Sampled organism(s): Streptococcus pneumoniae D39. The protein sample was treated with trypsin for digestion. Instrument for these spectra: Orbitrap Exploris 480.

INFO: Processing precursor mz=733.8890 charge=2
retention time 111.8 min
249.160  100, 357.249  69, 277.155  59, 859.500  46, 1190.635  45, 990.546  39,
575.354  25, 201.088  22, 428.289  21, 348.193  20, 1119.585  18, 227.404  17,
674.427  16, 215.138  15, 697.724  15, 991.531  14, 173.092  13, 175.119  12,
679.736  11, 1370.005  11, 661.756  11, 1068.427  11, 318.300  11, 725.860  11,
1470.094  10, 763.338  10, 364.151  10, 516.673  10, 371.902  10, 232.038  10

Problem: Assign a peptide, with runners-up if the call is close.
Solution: LYAEMGQVFAPLK
Certainty: confident
Close rivals: n/a

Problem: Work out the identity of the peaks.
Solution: 173.092 [AE-CO internal] | 201.088 [AE internal] | 249.160 [a2] | 277.155 [b2] | 348.193 [b3] | 357.249 [y3] | 364.151 [YAE internal] | 428.289 [y4] | 575.354 [y5] | 674.427 [y6] | 859.500 [y8] | 990.546 [y9] | 1119.585 [y10] | 1190.635 [y11]